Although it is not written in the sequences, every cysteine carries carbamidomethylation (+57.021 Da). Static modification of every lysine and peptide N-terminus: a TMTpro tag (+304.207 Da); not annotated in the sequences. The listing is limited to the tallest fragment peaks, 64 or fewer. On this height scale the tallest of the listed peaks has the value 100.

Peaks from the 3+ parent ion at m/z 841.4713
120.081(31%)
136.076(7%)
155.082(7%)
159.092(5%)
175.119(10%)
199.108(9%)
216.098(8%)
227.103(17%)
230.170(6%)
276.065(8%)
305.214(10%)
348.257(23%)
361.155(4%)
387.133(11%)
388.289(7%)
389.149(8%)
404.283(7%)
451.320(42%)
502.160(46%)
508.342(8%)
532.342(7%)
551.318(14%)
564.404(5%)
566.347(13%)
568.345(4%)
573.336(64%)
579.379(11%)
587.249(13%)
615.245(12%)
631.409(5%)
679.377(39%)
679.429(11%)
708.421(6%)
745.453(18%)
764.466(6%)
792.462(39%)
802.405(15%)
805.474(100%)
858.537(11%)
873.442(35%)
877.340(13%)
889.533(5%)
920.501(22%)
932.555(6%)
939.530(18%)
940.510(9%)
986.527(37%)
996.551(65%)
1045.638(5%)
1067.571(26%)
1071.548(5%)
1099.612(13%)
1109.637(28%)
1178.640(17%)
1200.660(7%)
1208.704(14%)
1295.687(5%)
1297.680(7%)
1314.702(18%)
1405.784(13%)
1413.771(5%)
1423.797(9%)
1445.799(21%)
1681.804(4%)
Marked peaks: imm F (120.081), y1+ (175.119), PT internal (199.108), NT internal (216.098), cleaved tag (305.214), b1+ (404.283), b2+ (551.318), y5+ (573.336), b3+ (679.377), a4+ (764.466), b4+ (792.462), y7+ (802.405), y8+ (873.442), b6-CH4SO+ (932.555), b5+ (939.530), y9+ (986.527), b6+ (996.551), b7-CH4SO+ (1045.638), y10+ (1099.612), b7+ (1109.637), y11+ (1200.660), b8+ (1208.704), y12-NH3+ (1297.680), y12+ (1314.702), b10-H2O+ (1405.784), y13+ (1413.771), b10+ (1423.797)
Ranked matches:
- VM[Oxidation]QLFGLVNTLLANDPTSLR (near certain, 99%)
Modifications: oxidation on M2
Precursor mass error: +0.9 ppm
Intensity explained: 49%
Cleavages seen: 15 of 19
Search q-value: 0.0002
Protein: Serine/threonine-protein kinase mTOR (Mtor, P42346)
Neutral mass: 2521.392 Da

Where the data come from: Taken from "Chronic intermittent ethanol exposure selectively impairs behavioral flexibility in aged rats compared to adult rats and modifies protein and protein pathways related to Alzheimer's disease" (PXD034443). The sample was obtained from Rattus norvegicus. Sample details: material: hippocampus; time: aged (70 weeks old at start); tmt mix: ethanol gavage and water gavage rats; fraction: 9. Protein cleavage by trypsin. MS instrument: Q Exactive HF.